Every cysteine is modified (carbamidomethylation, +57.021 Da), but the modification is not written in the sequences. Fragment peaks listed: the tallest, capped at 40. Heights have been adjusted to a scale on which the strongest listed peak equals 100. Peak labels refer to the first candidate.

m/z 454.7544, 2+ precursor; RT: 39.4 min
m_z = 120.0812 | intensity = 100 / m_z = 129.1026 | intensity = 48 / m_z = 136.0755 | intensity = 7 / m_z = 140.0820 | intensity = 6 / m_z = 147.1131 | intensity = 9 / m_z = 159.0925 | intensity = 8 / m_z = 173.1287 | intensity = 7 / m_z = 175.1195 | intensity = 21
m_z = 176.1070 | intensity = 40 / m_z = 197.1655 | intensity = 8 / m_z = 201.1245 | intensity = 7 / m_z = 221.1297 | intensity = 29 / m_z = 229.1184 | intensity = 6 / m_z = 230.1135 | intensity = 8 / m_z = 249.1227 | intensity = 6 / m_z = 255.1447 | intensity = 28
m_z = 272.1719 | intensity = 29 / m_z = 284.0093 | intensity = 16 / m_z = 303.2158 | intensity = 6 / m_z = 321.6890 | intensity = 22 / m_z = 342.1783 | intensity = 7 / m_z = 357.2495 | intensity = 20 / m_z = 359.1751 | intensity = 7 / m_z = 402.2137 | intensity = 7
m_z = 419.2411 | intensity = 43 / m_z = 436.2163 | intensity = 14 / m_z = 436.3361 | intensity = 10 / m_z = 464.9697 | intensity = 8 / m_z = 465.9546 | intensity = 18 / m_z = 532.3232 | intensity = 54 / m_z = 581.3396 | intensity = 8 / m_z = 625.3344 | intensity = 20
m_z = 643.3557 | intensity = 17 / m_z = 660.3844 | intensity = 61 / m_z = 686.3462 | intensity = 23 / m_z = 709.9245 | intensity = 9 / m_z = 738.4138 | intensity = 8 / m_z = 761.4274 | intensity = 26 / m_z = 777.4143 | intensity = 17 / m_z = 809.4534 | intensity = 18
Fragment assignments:
m/z 175.1195: y1+
m/z 272.1719: y2+
m/z 419.2411: y3+
m/z 532.3232: y4+
m/z 660.3844: y5+
m/z 761.4274: y6+
m/z 249.1227: b2+
m/z 255.1447: y2-NH3+
m/z 402.2137: y3-NH3+
m/z 643.3557: y5-NH3+
m/z 359.1751: b3-H2O+
m/z 221.1297: a2+
m/z 230.1135: int(TQ)
m/z 120.0812: Imm-F
First choice: FTQLFPR, probability 0.99
Calculated mass: 907.4916 Da
Bond coverage: 6 of 6
Protein's organism: Homo sapiens
Observed mass: 907.494 Da

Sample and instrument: Material from Homo sapiens was analysed. Precursor fragmentation: HCD.